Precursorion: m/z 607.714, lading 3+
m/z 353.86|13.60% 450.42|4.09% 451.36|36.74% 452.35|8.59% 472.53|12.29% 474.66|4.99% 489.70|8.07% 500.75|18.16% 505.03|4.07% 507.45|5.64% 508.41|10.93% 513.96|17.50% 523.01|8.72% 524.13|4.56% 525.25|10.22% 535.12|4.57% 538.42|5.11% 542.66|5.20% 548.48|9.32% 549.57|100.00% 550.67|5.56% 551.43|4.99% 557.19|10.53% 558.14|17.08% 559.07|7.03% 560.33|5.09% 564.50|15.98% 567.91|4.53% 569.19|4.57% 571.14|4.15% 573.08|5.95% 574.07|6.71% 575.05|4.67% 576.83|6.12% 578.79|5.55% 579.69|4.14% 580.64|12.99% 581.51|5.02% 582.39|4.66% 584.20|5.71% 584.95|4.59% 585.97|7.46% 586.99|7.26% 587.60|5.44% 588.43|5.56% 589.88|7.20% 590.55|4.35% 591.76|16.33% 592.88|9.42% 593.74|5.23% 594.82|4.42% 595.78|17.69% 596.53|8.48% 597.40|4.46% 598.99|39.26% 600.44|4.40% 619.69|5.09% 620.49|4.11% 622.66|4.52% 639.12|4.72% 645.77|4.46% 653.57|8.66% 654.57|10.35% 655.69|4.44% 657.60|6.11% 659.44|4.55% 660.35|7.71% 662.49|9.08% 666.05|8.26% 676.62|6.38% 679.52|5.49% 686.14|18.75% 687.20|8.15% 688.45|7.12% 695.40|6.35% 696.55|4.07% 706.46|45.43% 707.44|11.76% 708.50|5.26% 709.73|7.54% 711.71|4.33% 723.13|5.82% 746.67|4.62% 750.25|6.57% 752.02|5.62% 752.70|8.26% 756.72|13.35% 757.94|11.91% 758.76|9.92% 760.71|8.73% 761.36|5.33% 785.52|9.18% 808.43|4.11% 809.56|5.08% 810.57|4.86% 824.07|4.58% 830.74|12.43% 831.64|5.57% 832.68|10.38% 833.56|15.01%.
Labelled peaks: [(549.57, "b8-H2O++"), (706.46, "y4"), (451.36, "y1"), (686.14, "b11++"), (830.74, "b5"), (472.53, "b6++"), (707.44, "y4 isotope"), (508.41, "y2"), (523.01, "b7++"), (452.35, "y1 isotope"), (831.64, "b5 isotope")]
Match: [TMTpro]-AIEVLLTAPTGK[TMTpro]
Confidence: 0.90
Intensity explained: 29%
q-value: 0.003
Protein match: DNA helicase B (HELB, Q8NG08)
Position in protein: 531-542
Precursor neutral mass: 1820.120 Da
Order not shown by the fragments: A1-L5, P9-T10

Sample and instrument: Biological source: Homo sapiens. Sample details: strain: HEK293T; material: cultured cells; extract: AHA-labelled newly synthesized proteins, streptavidin enrichment. The digesting enzyme was trypsin. The fragmentation method was CID, and the measurements were made on Orbitrap Fusion Lumos. Fragments were measured at unit resolution, so match them within 0.5 m/z.